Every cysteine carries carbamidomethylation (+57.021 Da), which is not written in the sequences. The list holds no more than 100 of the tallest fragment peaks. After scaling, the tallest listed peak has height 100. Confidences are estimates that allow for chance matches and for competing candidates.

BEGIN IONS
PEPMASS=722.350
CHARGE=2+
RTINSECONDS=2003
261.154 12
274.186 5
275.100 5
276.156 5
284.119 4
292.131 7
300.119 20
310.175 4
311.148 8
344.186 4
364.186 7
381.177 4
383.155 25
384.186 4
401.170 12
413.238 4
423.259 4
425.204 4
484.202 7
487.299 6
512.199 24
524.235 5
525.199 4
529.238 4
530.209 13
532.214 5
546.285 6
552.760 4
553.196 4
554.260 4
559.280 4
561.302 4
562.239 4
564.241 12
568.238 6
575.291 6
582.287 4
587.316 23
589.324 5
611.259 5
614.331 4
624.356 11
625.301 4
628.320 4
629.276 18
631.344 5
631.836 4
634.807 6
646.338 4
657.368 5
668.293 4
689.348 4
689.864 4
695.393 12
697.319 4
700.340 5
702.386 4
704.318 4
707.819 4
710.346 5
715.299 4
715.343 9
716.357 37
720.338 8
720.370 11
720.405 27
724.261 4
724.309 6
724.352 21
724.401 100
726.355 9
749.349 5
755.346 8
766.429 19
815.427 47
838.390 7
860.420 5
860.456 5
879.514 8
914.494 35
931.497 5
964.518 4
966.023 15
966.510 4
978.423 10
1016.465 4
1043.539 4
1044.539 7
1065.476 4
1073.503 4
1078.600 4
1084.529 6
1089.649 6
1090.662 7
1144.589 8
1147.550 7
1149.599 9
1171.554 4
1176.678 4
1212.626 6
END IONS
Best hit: [+26.0157]-SGETEVVEPSEVR
ID confidence: moderate
Measured neutral mass: 1442.685 Da
Fragment annotation: {"y2": 274.19, "y5": 587.32, "y6": 716.36, "y7": 815.43, "y8": 914.49, "y9": 1043.54, "y10": 1144.59, "b3": 300.12, "b4": 401.17, "b5": 530.21, "b6": 629.28, "b4-H2O": 383.16, "b5-H2O": 512.20}

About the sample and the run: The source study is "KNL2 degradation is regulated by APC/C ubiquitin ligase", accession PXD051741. The sample comes from Arabidopsis thaliana. The sample: extract: IgG bead affinity purification, in-gel tryptic digest. Proteolysis: trypsin. Instrument = maXis.